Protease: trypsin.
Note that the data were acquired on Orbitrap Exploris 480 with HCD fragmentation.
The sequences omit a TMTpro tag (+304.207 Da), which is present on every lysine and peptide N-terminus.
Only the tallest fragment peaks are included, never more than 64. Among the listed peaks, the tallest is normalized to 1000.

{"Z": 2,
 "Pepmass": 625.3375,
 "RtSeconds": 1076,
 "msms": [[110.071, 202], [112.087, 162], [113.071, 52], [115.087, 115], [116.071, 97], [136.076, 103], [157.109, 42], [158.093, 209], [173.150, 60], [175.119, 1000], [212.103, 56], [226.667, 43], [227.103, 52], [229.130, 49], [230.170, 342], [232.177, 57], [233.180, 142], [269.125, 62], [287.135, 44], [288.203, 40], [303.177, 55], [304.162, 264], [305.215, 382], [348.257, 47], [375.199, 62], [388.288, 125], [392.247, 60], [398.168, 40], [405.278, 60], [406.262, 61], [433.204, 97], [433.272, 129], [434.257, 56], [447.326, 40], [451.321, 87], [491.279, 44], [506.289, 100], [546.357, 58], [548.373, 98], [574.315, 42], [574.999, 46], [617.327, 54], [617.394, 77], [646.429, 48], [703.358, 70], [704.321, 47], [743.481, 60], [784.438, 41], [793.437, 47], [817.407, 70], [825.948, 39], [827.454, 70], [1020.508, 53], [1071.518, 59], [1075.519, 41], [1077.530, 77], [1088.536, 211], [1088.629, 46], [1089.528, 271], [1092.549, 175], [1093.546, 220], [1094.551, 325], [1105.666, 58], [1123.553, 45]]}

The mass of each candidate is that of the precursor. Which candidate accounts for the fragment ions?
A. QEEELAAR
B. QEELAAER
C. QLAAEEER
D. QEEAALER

C, which is QLAAEEER. For the b and y ions, the match counts are 3 for A, 5 for B, 8 for C and 4 for D.

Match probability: 99%
Identified fragments: immonium R-17 (112.09), y1-18 (157.11), y1-17 (158.09), y1 (175.12), y2-17 (287.14), y2 (304.16), cleaved tag (305.22), a1 (405.28), y3 (433.20), b1 (433.27), b2 (546.36), b3 (617.39), y6 (704.32), y7 (817.41)